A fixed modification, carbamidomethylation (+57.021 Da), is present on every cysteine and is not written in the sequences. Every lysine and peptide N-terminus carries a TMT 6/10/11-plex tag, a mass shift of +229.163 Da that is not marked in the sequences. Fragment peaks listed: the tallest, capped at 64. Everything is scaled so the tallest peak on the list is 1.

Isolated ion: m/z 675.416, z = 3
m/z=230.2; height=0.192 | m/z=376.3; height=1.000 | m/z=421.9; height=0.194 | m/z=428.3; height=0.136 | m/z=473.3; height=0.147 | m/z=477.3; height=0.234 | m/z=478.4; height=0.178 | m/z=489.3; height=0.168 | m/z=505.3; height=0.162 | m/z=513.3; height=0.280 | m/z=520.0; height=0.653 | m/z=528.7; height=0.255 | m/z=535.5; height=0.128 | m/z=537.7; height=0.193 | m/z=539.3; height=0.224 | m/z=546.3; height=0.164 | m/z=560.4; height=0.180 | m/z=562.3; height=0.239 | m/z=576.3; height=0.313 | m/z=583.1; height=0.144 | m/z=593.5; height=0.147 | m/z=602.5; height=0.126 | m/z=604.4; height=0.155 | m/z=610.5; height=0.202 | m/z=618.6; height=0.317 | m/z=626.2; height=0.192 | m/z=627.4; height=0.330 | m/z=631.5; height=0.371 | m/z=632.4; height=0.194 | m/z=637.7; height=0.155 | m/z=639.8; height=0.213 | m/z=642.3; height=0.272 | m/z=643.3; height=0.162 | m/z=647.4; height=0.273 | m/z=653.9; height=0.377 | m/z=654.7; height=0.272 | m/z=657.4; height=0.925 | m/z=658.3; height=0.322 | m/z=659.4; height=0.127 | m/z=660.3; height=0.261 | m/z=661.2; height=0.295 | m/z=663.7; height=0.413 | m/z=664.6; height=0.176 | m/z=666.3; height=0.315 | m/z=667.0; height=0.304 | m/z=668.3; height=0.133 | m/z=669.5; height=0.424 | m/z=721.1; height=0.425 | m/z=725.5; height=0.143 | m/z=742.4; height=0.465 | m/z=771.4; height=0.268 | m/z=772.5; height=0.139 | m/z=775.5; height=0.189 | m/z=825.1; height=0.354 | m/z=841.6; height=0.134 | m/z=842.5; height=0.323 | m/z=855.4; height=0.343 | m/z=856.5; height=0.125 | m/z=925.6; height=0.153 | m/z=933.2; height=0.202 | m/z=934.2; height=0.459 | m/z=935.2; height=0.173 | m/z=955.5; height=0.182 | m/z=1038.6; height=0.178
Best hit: ISIVEALTLLN[+0.9840]NHK 0.70 / ISIVEALTLLNN[+0.9840]HK 0.25
Protein: NADH dehydrogenase [ubiquinone] 1 alpha subcomplex assembly factor 4 (NDUFAF4, Q9P032) | Residues: 114-127 | Protein's organism: Homo sapiens | Neutral mass: 2023.226 Da
Assignments (first sequence): y1 (376.3) | y5²⁺ (428.3) | y2 (513.3) | b8-H2O²⁺ (520.0) | y7²⁺ (535.5) | y3 (627.4) | b4 or b10²⁺ (642.3) | precursor-H2O³⁺ (669.5) | y4 (742.4) | b5 (771.4) | b5+i (772.5) | b13²⁺ (825.1) | y13²⁺ (841.6) | b6 (842.5) | y5 (855.4) | y5+i (856.5) | b7 (955.5) | b8-H2O (1038.6)

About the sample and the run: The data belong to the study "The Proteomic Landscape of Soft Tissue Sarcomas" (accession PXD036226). Source organism: Homo sapiens. The sample: material: formalin-fixed paraffin-embedded tumour tissue; clinical group: soft tissue sarcoma; mixed: 10 sarcoma patient samples plus pooled reference; fraction: high-pH fraction 04. Digestion enzyme: trypsin. The instrument in this experiment was Orbitrap Fusion Lumos; ions were fragmented by CID. Fragment m/z values are accurate only to about 0.5.